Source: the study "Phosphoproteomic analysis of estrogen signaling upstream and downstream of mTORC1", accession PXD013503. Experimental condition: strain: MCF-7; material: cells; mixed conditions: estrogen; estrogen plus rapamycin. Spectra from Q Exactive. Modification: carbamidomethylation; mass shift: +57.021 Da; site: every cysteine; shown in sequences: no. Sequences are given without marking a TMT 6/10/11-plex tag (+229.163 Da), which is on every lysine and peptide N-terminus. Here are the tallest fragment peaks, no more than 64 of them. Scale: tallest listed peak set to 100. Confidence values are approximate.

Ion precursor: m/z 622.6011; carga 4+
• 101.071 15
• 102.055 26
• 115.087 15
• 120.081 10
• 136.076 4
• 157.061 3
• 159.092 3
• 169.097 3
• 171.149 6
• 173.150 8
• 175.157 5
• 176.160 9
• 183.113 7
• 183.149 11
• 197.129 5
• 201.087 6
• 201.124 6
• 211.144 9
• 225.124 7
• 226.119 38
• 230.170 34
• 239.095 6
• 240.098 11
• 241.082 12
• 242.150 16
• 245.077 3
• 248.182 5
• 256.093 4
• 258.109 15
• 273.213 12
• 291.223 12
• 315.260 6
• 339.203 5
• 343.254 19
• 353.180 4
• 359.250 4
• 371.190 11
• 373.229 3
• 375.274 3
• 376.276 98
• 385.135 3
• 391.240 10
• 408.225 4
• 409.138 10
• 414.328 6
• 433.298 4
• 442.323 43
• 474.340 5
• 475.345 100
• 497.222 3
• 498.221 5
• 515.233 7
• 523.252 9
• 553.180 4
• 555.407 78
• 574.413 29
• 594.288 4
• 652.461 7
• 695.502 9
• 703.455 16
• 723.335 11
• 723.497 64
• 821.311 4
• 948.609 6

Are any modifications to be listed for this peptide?
Yes, the peptide has phosphorylation on S9.

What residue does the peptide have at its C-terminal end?
Lysine, i.e. K.

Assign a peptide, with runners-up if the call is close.
LVLPAPQIS(+79.97)DAELQEVVK (prob. 99%)

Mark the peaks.
y1 +K at 376.28; y2 +V at 475.35; y3 +V at 574.41; y4 +E at 703.46; b1 +L at 343.25; b2 +V at 442.32; b3 +L at 555.41; b4 +P at 652.46; b5 +A at 723.50; b7 +PQ at 948.61; y1-17 at 359.25; a1 at 315.26; a2 at 414.33; a5 at 695.50; internal PA at 169.10; internal LP-28 at 183.15; internal AE at 201.09; internal LP at 211.14; internal PQ at 226.12; internal QE-18 at 240.10; internal QI at 242.15; internal QE at 258.11; internal PQI at 339.20; internal ELQ-18 at 353.18; internal ELQ at 371.19; imm Q at 101.07; imm E at 102.06; cleaved tag at 230.17

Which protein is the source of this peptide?
Cell division cycle 5-like protein (CDC5L, Q99459), residues 295 to 312.

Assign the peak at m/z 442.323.
Identity of m/z 442.323: b2 - the first 2 residues (LV), charge 1+.